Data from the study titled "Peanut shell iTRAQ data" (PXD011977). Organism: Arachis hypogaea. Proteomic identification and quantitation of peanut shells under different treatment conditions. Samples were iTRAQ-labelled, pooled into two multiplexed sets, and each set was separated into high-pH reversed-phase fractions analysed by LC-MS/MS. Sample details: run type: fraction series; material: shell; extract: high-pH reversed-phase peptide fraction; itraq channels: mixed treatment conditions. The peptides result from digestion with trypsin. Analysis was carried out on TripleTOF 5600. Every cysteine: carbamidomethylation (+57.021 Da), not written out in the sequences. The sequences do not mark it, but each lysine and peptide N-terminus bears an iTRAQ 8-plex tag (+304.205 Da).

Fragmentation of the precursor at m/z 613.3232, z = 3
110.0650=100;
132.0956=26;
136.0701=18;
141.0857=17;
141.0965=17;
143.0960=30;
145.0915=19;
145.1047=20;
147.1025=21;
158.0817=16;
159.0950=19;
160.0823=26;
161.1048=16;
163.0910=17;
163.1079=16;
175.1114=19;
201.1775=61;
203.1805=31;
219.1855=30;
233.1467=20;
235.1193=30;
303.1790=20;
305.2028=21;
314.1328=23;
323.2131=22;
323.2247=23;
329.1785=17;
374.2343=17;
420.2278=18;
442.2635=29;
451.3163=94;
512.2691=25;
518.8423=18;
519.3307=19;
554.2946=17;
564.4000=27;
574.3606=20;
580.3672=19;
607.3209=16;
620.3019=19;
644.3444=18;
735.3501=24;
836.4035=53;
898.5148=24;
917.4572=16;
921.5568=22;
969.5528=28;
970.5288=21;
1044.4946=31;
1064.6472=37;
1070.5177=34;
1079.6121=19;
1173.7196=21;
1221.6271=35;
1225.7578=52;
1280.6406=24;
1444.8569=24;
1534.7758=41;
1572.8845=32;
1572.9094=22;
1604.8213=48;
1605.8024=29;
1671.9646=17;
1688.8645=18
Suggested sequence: no reliable match
Precursor neutral mass: 1836.948 Da